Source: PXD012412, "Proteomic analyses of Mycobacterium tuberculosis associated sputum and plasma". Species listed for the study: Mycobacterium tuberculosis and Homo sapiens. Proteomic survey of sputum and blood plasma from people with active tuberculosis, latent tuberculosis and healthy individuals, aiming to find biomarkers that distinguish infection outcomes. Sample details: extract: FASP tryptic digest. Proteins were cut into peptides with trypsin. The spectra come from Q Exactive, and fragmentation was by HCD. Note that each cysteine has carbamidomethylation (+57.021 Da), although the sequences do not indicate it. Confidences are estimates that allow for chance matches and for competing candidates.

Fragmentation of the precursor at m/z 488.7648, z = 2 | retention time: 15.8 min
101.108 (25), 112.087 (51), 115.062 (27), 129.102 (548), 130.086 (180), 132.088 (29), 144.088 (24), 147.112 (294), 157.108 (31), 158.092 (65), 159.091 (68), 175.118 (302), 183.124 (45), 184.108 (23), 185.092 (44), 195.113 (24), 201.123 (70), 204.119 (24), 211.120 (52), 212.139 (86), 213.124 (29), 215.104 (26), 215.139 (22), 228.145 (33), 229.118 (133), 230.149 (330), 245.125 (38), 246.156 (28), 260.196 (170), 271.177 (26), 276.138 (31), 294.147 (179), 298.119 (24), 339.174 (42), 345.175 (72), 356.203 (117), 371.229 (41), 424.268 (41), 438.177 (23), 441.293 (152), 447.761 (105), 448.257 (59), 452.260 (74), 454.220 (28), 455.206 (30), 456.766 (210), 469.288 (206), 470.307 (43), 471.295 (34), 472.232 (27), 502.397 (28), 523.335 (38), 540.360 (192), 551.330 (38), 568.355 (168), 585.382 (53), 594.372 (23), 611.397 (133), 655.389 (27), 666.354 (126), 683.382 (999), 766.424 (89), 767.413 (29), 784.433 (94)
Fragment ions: 147.11 y1 +K, 294.15 y2 +M(ox), 228.15 b2 +RA, 356.20 b3 +Q, 469.29 b4 +L, 568.36 b5 +V, 683.38 b6 +D, 129.10 y1-H2O, 130.09 y1-NH3, 230.15 y2-CH4SO, 276.14 y2-H2O, 345.18 y3-CH4SO, 211.12 b2-NH3, 339.17 b3-NH3, 452.26 b4-NH3, 551.33 b5-NH3, 666.35 b6-NH3, 766.42 b7-CH4SO, 441.29 a4, 540.36 a5, 655.39 a6, 456.77 p-CH4SO++, 101.11 imm K, 112.09 imm R-NH3
Peptide matches:
1. RAQLVDM(ox)K [99%]
Mods: oxidation on M7; Formula: C40H73N13O13S; Monoisotopic mass: 975.5172 Da; Mass error: -2.2 ppm; Intensity explained: 66%; Bonds covered: 6 of 7; Source protein: Fibrinogen alpha chain (FGA, P02671); Position in protein: 160-167; Order not fixed by the main ion series: R1-A2